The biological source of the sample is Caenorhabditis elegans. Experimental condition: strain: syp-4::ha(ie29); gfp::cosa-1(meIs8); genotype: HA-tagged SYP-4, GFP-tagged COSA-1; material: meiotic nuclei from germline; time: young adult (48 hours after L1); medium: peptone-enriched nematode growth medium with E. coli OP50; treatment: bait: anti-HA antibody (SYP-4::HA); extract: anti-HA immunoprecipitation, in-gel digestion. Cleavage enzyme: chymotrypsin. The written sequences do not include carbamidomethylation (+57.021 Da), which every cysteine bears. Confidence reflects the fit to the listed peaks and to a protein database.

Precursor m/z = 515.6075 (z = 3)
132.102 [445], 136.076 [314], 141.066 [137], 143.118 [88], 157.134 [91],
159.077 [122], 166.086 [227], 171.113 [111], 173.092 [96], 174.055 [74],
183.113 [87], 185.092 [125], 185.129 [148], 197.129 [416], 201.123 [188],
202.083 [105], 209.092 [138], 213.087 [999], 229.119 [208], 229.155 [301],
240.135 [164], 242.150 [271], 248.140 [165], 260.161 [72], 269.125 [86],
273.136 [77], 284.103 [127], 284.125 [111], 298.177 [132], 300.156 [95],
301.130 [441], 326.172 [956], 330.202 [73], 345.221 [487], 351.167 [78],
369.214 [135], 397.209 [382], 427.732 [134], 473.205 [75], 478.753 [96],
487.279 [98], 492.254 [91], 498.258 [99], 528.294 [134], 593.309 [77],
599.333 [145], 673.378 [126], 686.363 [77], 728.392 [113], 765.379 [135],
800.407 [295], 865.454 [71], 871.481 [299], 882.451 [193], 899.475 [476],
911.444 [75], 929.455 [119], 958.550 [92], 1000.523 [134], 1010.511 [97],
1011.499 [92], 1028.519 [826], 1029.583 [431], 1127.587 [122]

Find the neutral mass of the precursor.
1543.801 Da, found by subtracting 1.00728 from the m/z and multiplying the difference by 3.

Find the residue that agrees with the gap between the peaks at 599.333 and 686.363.
Subtraction gives 87.030, which matches the residue mass of serine (S) (87.032).

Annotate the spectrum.
132.102: y1
260.161: y2
301.130: b2
528.294: b4
599.333: b5
686.363: b6
800.407: b7
899.475: b8
1028.519: b9
1127.587: b10
242.150: y2-H2O
929.455: y9-NH3
882.451: b8-NH3
1010.511: b9-H2O
1011.499: b9-NH3
273.136: a2
871.481: a8
1000.523: a9
136.076: immonium Y

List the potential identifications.
YHKVASNVEVGTQL
How sure: high
Next best: none close

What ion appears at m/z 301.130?
At m/z 301.130 the ion is b2, which denotes the first 2 residues (YH), charge 1+.